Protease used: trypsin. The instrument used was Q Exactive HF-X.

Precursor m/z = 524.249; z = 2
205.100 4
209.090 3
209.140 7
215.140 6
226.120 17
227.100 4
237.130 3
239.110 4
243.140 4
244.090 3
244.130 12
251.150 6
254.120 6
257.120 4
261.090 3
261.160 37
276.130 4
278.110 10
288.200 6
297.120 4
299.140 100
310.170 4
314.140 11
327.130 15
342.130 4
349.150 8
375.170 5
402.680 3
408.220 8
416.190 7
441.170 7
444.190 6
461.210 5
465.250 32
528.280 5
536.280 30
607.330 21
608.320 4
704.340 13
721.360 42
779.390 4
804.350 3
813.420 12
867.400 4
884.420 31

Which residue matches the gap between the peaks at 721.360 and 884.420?
The gap is 163.060, which matches tyrosine (Y), residue mass 163.063.

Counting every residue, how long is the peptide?
9 residues long.

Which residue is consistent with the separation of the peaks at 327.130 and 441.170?
The two peaks differ by 114.040; this matches asparagine (N), residue mass 114.043.

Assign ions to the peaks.
y2 +NK at 261.160 | y3 +F at 408.220 | y4 +G at 465.250 | y5 +A at 536.280 | y6 +A at 607.330 | y7 +N at 721.360 | y8 +Y at 884.420 | b2 +YY at 327.130 | b3 +N at 441.170 | y2-NH3 at 244.130 | y7-NH3 at 704.340 | y8-NH3 at 867.400 | a2 at 299.140 | int. YN at 278.110 | int. YNA at 349.150

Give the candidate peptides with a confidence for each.
YYNAAGFNK (confidence 99%)

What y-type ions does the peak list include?
y2, y3, y4, y5, y6, y7 and y8.